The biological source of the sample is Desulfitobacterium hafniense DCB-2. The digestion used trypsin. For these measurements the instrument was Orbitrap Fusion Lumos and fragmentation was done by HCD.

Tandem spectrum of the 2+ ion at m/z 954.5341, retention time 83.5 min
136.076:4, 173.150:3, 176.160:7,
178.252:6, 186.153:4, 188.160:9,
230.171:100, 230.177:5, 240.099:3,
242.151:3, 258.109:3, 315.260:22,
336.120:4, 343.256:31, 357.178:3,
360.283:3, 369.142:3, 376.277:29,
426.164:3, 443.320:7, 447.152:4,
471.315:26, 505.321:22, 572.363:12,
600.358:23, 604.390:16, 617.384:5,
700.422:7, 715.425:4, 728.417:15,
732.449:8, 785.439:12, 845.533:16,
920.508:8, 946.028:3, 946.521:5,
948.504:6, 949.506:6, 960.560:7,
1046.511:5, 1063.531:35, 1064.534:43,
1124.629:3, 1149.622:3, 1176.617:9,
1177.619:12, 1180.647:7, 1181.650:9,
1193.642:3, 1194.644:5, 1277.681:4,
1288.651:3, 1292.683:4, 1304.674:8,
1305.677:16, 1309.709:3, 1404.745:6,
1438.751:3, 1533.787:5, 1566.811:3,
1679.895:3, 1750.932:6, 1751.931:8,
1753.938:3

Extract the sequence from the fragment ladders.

Precursor neutral mass is 1907.054 Da (m/z 954.5341, charge state 2+).

y series, C-terminal residue first, counted from water plus a proton (19.018):
y1 376.277: +357.259 = K(+229.16)
y2 505.321: +129.044 = E
y3 604.390: +99.069 = V
y4 732.449: +128.059 = Q
y5 845.533: +113.084 = L/I
y6 960.560: +115.027 = D
y8 1180.647: +220.087 = tentatively G + Y, order unknown
Delta mass, final y ion to intact peptide (MH+): 727.41 = a gap that this step does not resolve

From the N-terminus, the b series, with one proton (1.007) as its origin:
b1 343.256: +342.249 = L/I with the terminal +229.16
b2 471.315: +128.059 = Q
b3 600.358: +129.043 = E
b4 728.417: +128.059 = Q
b5 785.439: +57.022 = G
b6 948.504: +163.065 = Y
b7 1063.531: +115.027 = D
b8 1176.617: +113.086 = L/I
b9 1304.674: +128.057 = Q
MH+ less water exceeds the last b ion by 585.38, corresponding to a gap that this step does not resolve

[+229.1629]-LQEQGYDLQVEK[+229.1629] is the matched peptide, and its calculated mass is 1907.041 Da. Caveat: nothing in these steps tells L from I.

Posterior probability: 99%
Peak labels: [(136.076, "Imm-Y"), (230.171, "tag ion"), (240.099, "int(QE-H2O)"), (242.151, "int(LQ)"), (258.109, "int(QE)"), (315.260, "a(1)"), (336.120, "int(GYD)"), (343.256, "b(1)"), (357.178, "int(DLQ)"), (376.277, "y(1)"), (443.320, "a(2)"), (471.315, "b(2)"), (505.321, "y(2)"), (572.363, "a(3)"), (600.358, "b(3)"), (604.390, "y(3)"), (700.422, "a(4)"), (715.425, "y(4)-NH3"), (728.417, "b(4)"), (732.449, "y(4)"), (785.439, "b(5)"), (845.533, "y(5)"), (920.508, "a(6)"), (948.504, "b(6)"), (949.506, "b(6) 13C"), (960.560, "y(6)"), (1046.511, "b(7)-NH3"), (1063.531, "b(7)"), (1064.534, "b(7) 13C"), (1176.617, "b(8)"), (1177.619, "b(8) 13C"), (1180.647, "y(8)"), (1181.650, "y(8) 13C"), (1304.674, "b(9)")]